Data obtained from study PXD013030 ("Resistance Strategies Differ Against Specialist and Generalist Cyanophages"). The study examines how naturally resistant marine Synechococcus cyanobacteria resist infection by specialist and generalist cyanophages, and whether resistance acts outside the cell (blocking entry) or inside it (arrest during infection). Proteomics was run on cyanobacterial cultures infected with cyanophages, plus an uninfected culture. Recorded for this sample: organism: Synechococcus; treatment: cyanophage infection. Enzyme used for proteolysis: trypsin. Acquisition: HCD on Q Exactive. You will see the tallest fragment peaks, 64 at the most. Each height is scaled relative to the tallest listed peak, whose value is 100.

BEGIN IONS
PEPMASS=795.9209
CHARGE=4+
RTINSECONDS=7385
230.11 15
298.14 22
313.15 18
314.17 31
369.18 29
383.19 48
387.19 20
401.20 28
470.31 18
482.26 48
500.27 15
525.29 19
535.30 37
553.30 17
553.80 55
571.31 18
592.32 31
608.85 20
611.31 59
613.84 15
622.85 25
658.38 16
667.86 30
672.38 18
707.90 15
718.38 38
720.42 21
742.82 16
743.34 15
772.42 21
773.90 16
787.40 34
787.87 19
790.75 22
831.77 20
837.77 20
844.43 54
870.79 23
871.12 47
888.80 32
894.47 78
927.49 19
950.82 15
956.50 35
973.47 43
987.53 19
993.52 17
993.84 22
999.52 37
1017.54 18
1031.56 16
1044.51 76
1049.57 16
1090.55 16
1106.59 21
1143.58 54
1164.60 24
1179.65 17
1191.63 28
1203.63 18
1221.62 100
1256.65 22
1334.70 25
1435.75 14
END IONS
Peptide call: none found
Observed mass: 3179.654 Da